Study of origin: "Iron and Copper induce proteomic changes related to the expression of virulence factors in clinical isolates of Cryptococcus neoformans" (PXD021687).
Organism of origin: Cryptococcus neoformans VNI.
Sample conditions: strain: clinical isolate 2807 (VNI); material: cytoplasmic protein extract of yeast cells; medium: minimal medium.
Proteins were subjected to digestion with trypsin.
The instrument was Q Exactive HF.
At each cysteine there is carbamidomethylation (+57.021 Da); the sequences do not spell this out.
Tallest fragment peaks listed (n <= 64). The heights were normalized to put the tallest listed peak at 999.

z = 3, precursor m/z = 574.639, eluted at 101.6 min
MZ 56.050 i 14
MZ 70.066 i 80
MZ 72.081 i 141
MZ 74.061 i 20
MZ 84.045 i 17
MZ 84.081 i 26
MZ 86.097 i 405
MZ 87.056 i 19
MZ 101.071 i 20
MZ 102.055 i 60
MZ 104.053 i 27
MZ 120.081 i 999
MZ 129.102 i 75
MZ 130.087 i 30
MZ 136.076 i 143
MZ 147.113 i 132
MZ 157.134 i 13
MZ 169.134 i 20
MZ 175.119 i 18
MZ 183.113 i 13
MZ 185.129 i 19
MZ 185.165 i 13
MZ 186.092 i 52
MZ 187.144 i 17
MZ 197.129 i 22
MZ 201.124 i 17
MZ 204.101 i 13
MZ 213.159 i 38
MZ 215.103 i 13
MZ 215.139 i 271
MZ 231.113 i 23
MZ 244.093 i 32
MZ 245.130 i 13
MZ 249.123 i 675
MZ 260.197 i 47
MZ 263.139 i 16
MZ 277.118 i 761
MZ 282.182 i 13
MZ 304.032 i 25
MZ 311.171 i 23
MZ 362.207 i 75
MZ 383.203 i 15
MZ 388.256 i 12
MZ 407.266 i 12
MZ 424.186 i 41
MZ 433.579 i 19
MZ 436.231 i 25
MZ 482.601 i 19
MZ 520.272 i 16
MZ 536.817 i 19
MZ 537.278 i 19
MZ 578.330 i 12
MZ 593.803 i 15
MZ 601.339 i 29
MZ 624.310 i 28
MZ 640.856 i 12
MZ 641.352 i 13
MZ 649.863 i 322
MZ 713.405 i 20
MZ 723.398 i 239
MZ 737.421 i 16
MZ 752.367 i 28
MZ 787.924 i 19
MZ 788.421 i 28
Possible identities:
#1 FEFPERPGALGNFLK [secure, 99%]
Chemical formula: C82H120N20O21
Intensity explained: 77%
Protein match: Threonine dehydratase (CNAG_07529, J9VIL5)
Location: 440-454
Protein's organism: Cryptococcus neoformans
Neutral mass: 1720.895 Da
Peak assignments: {"70.066": "immonium P", "74.061": "y1^2+", "84.045": "immonium E-18", "84.081": "immonium K-17", "86.097": "immonium L/I", "87.056": "immonium N", "102.055": "immonium E", "120.081": "immonium F", "129.102": "y1-18", "130.087": "y1-17", "147.113": "y1", "157.134": "AL-28 internal", "185.129": "AL internal", "245.130": "FP internal", "249.123": "a2", "260.197": "y2", "277.118": "b2", "383.203": "PER internal", "407.266": "y3", "424.186": "b3", "433.579": "y12^3+", "482.601": "y13^3+", "536.817": "y10^2+", "578.330": "y5", "601.339": "y11^2+", "640.856": "y12-18^2+", "641.352": "y12-17^2+", "649.863": "y12^2+", "723.398": "y13^2+", "787.924": "y14^2+", "788.421": "y14^2+ isotope"}
Probable co-eluting peptide: ENIPVLAAYGASTFNR [z=3] - y1 175.119, b2 244.093, y3 436.231, y4 537.278, y5 624.310, b7 737.421, y7 752.367